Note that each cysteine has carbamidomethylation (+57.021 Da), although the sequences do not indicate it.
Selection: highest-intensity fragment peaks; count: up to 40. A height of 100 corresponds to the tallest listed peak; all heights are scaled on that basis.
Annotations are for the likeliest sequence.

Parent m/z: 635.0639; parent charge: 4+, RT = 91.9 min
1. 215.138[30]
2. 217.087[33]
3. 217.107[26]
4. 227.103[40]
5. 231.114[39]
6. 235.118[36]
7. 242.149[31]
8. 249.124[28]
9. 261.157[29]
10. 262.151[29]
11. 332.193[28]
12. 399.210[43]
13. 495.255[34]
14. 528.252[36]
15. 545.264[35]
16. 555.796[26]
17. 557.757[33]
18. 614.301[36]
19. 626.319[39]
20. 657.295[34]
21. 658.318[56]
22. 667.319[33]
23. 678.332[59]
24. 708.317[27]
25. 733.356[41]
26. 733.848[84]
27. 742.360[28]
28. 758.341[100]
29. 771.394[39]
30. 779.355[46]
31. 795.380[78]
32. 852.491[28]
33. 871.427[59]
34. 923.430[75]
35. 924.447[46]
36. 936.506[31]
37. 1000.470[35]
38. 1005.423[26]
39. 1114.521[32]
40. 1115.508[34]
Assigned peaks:
* 262.151 = y2
* 399.210 = y3
* 528.252 = y4
* 657.295 = y5
* 758.341 = y6
* 871.427 = y7
* 1000.470 = y8
* 1114.521 = y9
* 557.757 = y9^2
* 614.301 = y10^2
* 678.332 = y12^2
* 742.360 = y13^2
* 733.356 = y13-H2O^2
* 733.848 = y13-NH3^2
* 667.319 = b6-H2O
* 795.380 = b7-H2O
* 923.430 = b8-H2O
* 249.124 = a2
* 215.138 = int(LT)
* 242.149 = int(LQ)
Sequence: EFASHLQQLQGALNELTEEHSR
Estimated confidence: 0.99
Mods: none | Elemental formula: C108H169N33O38 | Share of listed intensity explained: 57% | Bond coverage: 11 of 21 | Source protein: Nuclear mitotic apparatus protein 1 (NUMA1, A0ABI0P0E9) | Residues: 328-349 | Protein's organism: Bos taurus | Neutral mass: 2536.226 Da

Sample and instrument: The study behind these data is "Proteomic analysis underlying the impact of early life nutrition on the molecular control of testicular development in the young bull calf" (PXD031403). Species of origin: Bos taurus. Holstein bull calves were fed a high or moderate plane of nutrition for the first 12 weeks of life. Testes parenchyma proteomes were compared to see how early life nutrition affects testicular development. Recorded for this sample: material: testes parenchyma. Proteolysis was carried out with trypsin. For these measurements the instrument was Q Exactive and fragmentation was done by HCD.